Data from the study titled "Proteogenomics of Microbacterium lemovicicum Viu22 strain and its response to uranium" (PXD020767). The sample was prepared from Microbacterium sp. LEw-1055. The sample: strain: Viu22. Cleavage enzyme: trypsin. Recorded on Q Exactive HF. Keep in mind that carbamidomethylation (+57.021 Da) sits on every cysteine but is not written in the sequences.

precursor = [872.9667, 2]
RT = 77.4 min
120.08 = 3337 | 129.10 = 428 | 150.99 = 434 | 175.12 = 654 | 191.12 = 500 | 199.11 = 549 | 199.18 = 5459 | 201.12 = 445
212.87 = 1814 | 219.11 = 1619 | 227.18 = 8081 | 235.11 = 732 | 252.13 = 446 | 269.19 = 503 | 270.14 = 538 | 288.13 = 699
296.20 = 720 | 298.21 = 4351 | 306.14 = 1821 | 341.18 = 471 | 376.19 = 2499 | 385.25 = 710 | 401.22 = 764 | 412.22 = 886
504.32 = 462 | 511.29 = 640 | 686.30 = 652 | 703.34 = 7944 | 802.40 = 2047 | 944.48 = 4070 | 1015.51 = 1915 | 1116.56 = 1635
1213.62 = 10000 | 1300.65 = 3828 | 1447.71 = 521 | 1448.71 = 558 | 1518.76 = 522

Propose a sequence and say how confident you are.
1) LLAFSPTAAAVPTEGGSR (99%)

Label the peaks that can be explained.
- y1, 175.12
- y4, 376.19
- y7, 703.34
- y8, 802.40
- y10, 944.48
- y11, 1015.51
- y12, 1116.56
- y13, 1213.62
- y14, 1300.65
- y15, 1447.71
- y16, 1518.76
- b2, 227.18
- b3, 298.21
- y7-17, 686.30
- a2, 199.18
- int(AF-28), 191.12
- int(PT), 199.11
- int(AF), 219.11
- int(FS), 235.11
- int(PTA-18), 252.13
- int(PTA), 270.14
- int(AFS-18), 288.13
- int(AFS), 306.14
- int(PTAA), 341.18
- int(PTAAA), 412.22
- int(PTAAAV), 511.29
- immonium F, 120.08
- y15 isotope, 1448.71

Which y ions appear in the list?
y1, y4, y7, y8, y10, y11, y12, y13, y14, y15 and y16.